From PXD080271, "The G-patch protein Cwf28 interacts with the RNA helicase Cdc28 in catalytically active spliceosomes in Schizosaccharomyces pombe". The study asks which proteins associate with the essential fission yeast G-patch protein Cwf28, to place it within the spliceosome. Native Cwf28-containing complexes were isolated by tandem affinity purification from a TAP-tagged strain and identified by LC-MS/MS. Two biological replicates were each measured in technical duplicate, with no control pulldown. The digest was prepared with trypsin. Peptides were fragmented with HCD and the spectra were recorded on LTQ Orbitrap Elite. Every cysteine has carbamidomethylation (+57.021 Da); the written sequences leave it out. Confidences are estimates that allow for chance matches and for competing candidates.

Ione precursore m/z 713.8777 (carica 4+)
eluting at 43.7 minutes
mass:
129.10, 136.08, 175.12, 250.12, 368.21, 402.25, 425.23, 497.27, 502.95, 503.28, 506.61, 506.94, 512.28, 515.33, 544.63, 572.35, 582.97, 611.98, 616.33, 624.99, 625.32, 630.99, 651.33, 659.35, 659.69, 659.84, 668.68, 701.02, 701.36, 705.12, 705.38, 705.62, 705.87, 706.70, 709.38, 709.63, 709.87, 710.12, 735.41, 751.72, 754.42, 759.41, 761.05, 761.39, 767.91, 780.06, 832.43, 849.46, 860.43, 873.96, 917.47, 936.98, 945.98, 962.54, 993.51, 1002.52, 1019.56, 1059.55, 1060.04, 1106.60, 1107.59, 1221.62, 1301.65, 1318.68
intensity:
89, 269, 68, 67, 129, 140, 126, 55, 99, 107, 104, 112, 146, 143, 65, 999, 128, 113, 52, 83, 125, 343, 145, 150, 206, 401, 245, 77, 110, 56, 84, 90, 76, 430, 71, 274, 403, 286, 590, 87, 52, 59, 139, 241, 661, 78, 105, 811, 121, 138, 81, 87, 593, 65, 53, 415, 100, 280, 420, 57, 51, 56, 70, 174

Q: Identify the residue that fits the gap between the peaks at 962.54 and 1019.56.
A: The match is glycine (G): gap 57.02, residue mass 57.02.

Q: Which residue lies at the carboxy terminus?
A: Arginine (R)

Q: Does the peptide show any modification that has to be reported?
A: No.

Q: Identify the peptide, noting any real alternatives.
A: KKETEVHEKPSQLPDSGLNYGLNIR - near certain

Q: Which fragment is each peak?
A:
129.10: b2(2+)
136.08: imm Y
175.12: y1
368.21: y6(2+)
402.25: y3
425.23: y7(2+)
512.28: b13(3+)
515.33: y4
544.63: b14(3+)
572.35: y5
582.97: b15(3+)
611.98: b16(3+)
616.33: b5
630.99: b17(3+)
651.33: y12-17(2+)
659.84: y12(2+)
668.68: b18(3+)
706.70: b19(3+)
709.63: p-17(4+)
709.87: p-17(4+) isotope
710.12: p-17(4+) 2nd isotope
735.41: y6
761.05: b20(3+)
761.39: b20(3+) isotope
767.91: b13(2+)
780.06: b21(3+)
832.43: y7-17
849.46: y7
873.96: b15(2+)
917.47: b16(2+)
936.98: b17-18(2+)
945.98: b17(2+)
962.54: y8
993.51: b18-18(2+)
1002.52: b18(2+)
1019.56: y9
1059.55: b19(2+)
1060.04: b19(2+) isotope
1106.60: y10
1221.62: y11
1301.65: y12-17
1318.68: y12

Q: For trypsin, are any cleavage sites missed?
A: 2 (after K1 and K2).

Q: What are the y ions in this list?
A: y1, y3, y4, y5, y6, y7, y8, y9, y10, y11 and y12.